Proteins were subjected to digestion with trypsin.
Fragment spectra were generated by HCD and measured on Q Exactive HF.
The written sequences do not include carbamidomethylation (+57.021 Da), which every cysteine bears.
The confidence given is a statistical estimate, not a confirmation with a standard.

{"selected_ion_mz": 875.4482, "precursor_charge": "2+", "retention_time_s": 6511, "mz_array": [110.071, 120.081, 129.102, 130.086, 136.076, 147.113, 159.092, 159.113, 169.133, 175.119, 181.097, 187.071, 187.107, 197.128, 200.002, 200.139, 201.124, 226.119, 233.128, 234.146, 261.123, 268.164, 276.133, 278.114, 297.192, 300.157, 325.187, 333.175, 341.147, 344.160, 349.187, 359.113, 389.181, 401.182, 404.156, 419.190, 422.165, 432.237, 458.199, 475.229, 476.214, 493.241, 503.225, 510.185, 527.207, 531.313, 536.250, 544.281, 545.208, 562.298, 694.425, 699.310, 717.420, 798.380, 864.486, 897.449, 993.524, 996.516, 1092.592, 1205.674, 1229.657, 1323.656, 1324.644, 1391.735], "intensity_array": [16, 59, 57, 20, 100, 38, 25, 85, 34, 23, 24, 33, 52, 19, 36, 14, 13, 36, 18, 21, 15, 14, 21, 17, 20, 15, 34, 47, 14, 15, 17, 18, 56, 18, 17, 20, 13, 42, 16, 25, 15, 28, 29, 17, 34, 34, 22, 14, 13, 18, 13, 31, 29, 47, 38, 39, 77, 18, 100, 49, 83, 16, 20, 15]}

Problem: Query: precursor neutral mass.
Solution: From (m/z − 1.00728) × 2 we get 1748.882 Da.

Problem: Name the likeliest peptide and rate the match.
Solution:
* SVGDGEIVEFSVVVGEK (prob. 99%)

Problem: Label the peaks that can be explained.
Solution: imm F (120.081) | y1-H2O+ (129.102) | y1-NH3+ (130.086) | y1+ (147.113) | a2+ (159.113) | b2+ (187.107) | b3-H2O+ (226.119) | int GEI (300.157) | y3+ (333.175) | b4-H2O+ (341.147) | b6-H2O+ (527.207) | y5+ (531.313) | y7+ (717.420) | y8+ (864.486) | y9+ (993.524) | y10+ (1092.592) | y11+ (1205.674) | y13+ (1391.735)

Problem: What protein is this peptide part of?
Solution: Cullin-3 (GEV33_010066, A0A8J6HEJ6), residues 1960 to 1976.